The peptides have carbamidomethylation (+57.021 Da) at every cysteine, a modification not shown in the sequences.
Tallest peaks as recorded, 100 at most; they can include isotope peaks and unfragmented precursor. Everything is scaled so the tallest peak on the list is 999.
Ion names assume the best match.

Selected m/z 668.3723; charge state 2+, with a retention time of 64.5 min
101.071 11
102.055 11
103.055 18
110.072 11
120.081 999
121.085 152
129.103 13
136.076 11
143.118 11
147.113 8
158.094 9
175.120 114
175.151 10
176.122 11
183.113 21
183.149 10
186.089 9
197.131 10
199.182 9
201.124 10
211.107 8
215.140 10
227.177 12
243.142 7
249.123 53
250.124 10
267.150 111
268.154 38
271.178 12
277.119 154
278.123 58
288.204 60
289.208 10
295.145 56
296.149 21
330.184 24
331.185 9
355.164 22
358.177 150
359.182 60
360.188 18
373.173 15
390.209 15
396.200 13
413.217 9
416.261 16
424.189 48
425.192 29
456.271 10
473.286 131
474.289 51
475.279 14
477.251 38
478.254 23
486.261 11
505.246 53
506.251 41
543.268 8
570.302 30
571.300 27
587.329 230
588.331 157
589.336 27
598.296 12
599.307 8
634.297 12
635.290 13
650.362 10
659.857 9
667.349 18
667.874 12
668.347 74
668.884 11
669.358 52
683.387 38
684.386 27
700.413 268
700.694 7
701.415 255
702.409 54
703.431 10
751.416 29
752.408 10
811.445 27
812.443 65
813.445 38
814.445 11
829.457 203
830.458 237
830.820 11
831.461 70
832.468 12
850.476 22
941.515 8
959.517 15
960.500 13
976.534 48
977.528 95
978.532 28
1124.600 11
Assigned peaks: y1-NH3 158.094, y1 175.120, y1 13C 176.122, b2-H2O 183.113, b2 201.124, y2-NH3 271.178, y2 288.204, y2 13C 289.208, b8-H2O 811.445, b8-H2O 13C 812.443, b8-H2O 13C2 813.445, b8-H2O 13C3 814.445, b8 829.457, b8 13C 830.458, b8 13C2 831.461, b8 13C3 832.468, b9 960.500
Match: ISRNAVTSMSIR picked at isotope +1
Reliability: 80%
Alternatives: something unlisted, 20%
Neutral mass: 1334.730 Da (M+1 peak)

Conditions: Sample source (organism): Homo sapiens. The sample: material: kidney biopsy, formalin-fixed paraffin-embedded; clinical group: focal segmental glomerulosclerosis (children). The protease used was trypsin. Recorded with HCD fragmentation (instrument: Q Exactive HF).